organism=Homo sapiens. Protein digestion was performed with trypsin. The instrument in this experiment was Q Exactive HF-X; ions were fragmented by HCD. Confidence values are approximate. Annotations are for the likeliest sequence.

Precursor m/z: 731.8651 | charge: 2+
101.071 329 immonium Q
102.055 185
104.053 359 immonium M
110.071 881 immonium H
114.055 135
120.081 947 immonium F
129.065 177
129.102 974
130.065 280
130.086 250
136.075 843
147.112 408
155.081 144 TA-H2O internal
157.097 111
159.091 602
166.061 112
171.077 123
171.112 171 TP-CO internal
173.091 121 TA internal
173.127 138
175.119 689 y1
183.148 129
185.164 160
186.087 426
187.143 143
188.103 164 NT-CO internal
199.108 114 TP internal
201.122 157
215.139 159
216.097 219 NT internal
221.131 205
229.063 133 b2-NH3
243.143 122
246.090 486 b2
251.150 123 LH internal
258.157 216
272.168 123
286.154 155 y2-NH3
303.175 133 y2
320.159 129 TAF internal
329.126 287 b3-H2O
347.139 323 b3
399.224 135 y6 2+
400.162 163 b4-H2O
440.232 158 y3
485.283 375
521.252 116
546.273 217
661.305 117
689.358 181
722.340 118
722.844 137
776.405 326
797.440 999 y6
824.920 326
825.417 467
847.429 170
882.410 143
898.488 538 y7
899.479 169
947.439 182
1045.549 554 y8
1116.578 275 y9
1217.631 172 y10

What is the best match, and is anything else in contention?
MNTAFTPFLHQR - 99%